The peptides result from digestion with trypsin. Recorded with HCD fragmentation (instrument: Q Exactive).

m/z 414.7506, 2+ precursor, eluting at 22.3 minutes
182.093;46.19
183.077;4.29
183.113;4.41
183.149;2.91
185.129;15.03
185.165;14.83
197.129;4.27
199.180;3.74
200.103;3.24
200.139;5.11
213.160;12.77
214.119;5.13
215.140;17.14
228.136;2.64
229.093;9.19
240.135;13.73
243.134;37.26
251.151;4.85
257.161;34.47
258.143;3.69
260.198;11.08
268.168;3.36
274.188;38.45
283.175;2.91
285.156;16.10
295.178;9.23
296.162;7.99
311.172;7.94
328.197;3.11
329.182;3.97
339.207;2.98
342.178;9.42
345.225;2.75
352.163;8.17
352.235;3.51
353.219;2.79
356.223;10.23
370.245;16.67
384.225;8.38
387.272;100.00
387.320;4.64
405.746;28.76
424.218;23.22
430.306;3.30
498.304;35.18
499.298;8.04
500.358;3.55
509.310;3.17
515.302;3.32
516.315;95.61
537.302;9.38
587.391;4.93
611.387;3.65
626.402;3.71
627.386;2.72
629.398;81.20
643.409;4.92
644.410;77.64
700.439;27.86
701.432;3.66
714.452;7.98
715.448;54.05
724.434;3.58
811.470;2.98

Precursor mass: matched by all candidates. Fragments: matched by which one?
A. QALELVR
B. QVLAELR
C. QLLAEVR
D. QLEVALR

QALELVR (A). Totals of matched b and y ions: 6 for A, 2 for B, 2 for C and 1 for D.

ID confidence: firm, 99%
Labelled peaks:
| m/z | ion |
|---|---|
| 182.093 | b2-H2O |
| 183.077 | b2-NH3 |
| 185.129 | int AL |
| 185.165 | int LV-CO |
| 200.103 | b2 |
| 213.160 | int LV |
| 215.140 | int LE-CO |
| 243.134 | int LE |
| 257.161 | y2-NH3 |
| 274.188 | y2 |
| 295.178 | b3-H2O |
| 296.162 | b3-NH3 |
| 370.245 | y3-NH3 |
| 387.272 | y3 |
| 405.746 | prec-H2O²⁺ |
| 424.218 | b4-H2O |
| 498.304 | y4-H2O |
| 516.315 | y4 |
| 537.302 | b5-H2O |
| 611.387 | y5-H2O |
| 629.398 | y5 |
| 700.439 | y6 |